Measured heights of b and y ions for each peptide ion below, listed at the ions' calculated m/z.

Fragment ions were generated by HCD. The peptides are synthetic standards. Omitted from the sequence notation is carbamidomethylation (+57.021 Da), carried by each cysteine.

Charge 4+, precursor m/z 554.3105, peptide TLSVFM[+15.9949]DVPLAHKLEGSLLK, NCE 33
1305.7889	3 "y12"
1095.6521	5 "y10"
1024.6150	4 "y9"
907.4977	10 "y16 2+"
887.5560	7 "y8"
833.9634	11 "y15 2+"
810.3702	10 "b7"
760.4457	20 "y14 2+"
759.4611	9 "y7"
702.9323	8 "y13 2+"
653.3981	100 "y12 2+"
646.3770	6 "y6"
638.3570	2 "y17 3+"
605.3342	18 "y16 3+"
604.8717	6 "y11 2+"
548.3297	14 "y10 2+"
517.3344	4 "y5"
512.8111	7 "y9 2+"
444.2816	1 "y8 2+"
435.9345	15 "y12 3+"
401.2395	3 "b4"
302.1711	4 "b3"
260.1969	5 "y2"
215.1390	22 "b2"
187.1441	60 "y3 2+"
147.1128	9 "y1"

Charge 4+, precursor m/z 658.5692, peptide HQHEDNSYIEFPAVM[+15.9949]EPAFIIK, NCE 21
1400.5865	4 "b11"
1253.5182	5 "b10"
1231.6755	3 "y11"
1134.6228	6 "y10"
1124.4756	2 "b9"
1063.5856	12 "y9"
1056.4600	2 "b18 2+"
1011.3915	3 "b8"
972.4150	6 "b16 2+"
964.5172	52 "y8"
907.8938	5 "b15 2+"
848.3282	2 "b7"
834.3761	29 "b14 2+"
817.4818	31 "y7"
810.9389	2 "y14 2+"
784.8419	96 "b13 2+"
749.3233	9 "b12 2+"
700.7969	100 "b11 2+"
689.8756	8 "y12 2+"
688.4392	56 "y6"
648.6125	7 "b16 3+"
627.2627	85 "b10 2+"
616.3414	54 "y11 2+"
605.5983	22 "b15 3+"
591.3865	2 "y5"
562.7414	20 "b9 2+"
556.5865	18 "b14 3+"
532.2964	35 "y9 2+"
523.5637	17 "b13 3+"
506.1994	16 "b8 2+"
499.8846	24 "b12 3+"
482.7622	27 "y8 2+"
467.5337	6 "b11 3+"
424.6677	6 "b7 2+"
418.5109	1 "b10 3+"
381.1517	4 "b6 2+"
373.2809	4 "y3"
344.7232	14 "y6 2+"
324.1302	2 "b5 2+"
260.1969	9 "y2"
147.1128	7 "y1"

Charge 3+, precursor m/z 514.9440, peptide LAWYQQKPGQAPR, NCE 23
715.3704	32 "y12 2+"
679.8518	100 "y11 2+"
662.3297	26 "b5"
636.3302	10 "b11 2+"
586.8122	64 "y10 2+"
534.2711	7 "b4"
505.2805	20 "y9 2+"
377.2219	7 "y7 2+"
371.2078	12 "b3"
313.1745	10 "y6 2+"
185.1284	37 "b2"
175.1190	7 "y1"

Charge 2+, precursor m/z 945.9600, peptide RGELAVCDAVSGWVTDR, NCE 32
1734.8115	9 "y16"
1716.8010	30 "b16"
1601.7740	2 "b15"
1548.7476	6 "y14"
1500.7263	5 "b14"
1435.6635	4 "y13"
1401.6580	7 "b13"
1364.6263	6 "y12"
1265.5579	10 "y11"
1215.5786	20 "b12"
1158.5571	5 "b11"
1105.5272	5 "y10"
1071.5251	13 "b10"
990.5003	63 "y9"
972.4567	11 "b9"
901.4196	73 "b8"
820.3948	9 "y7"
786.3927	3 "b7"
733.3628	6 "y6"
701.3326	3 "b13 2+"
676.3413	3 "y5"
626.3621	7 "b6"
579.7822	2 "b11 2+"
536.2662	3 "b10 2+"
527.2936	5 "b5"
490.2620	4 "y4"
486.7320	6 "b9 2+"
456.2565	4 "b4"
451.2134	2 "b8 2+"
391.1936	5 "y3"
343.1725	16 "b3"
290.1459	4 "y2"
214.1299	1 "b2"
175.1190	100 "y1"